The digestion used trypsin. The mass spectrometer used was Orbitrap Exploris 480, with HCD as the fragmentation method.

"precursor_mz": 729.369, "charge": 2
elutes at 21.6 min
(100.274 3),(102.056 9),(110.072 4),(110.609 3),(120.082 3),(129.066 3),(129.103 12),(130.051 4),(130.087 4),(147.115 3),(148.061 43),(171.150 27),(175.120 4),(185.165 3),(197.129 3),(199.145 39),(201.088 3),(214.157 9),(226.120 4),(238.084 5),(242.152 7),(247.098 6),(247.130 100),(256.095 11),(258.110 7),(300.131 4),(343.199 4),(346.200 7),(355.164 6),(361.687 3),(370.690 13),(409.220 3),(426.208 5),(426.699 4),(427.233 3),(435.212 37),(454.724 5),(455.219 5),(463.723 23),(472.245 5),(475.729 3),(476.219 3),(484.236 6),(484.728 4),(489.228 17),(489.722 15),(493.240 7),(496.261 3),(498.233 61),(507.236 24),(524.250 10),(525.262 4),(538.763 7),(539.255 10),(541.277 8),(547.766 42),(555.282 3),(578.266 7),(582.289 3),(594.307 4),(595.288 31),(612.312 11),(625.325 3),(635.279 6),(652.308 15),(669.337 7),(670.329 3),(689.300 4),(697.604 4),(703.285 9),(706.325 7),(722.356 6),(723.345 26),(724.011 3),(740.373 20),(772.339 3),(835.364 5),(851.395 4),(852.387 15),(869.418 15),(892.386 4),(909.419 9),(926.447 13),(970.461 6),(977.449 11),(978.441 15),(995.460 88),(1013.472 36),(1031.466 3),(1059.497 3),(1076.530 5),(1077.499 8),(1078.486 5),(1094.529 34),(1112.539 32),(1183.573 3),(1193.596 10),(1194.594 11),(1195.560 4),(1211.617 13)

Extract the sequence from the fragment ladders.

The precursor ion (m/z 729.369, charge 2+) has a neutral mass of 1456.723 Da.

For the y series, read from the C-terminus and start from water plus a proton (19.018):
y1 148.061: +129.043 = E
y2 247.130: +99.069 = V
y3 346.200: +99.070 = V
Remaining mass between the last y ion and MH+: 1111.53 = residues not identified by this step

b series from the N-terminal end, starting value H+ (1.007):
b2 242.152: +241.145 = perhaps L/I + Q (order unknown)
b4 427.233: +185.081 = perhaps A + N, or G + Q (order unknown)
b5 541.277: +114.044 = N
b6 612.312: +71.035 = A
b7 669.337: +57.025 = G
b8 740.373: +71.036 = A
b9 869.418: +129.045 = E
b10 926.447: +57.029 = G
b11 1013.472: +87.025 = S
b12 1112.539: +99.067 = V
b13 1211.617: +99.078 = V
From the last b ion to the whole peptide (MH+, less water): 228.10 = perhaps D + L/I, or E + V, or M + P, or N + N (order unknown)

That gives {241.145}{185.081}NAGAEGSVVVE; these steps do not settle the rest.

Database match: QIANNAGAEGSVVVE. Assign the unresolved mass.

241.145 = QI (calculated 241.143)
185.081 = AN (calculated 185.080)
Total: 1456.716 Da calculated, 1456.723 Da from the precursor.

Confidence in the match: 0.99
Marked peaks:
mz,ion
102.056,imm(E)
129.066,internal AG
130.051,y1-H2O
148.061,y1
171.150,internal VV-CO
199.145,internal VV
201.088,internal AE
214.157,a2
242.152,b2
247.130,y2
258.110,internal GAE
300.131,internal ANN
343.199,internal GSVV
346.200,y3
409.220,b4-H2O
427.233,b4
524.250,b5-NH3
541.277,b5
594.307,b6-H2O
595.288,b6-NH3
612.312,b6
652.308,b7-NH3
669.337,b7
722.356,b8-H2O
723.345,b8-NH3
740.373,b8
852.387,b9-NH3
869.418,b9
909.419,b10-NH3
926.447,b10
995.460,b11-H2O
1013.472,b11
1094.529,b12-H2O
1112.539,b12
1193.596,b13-H2O
1194.594,b13-NH3
1211.617,b13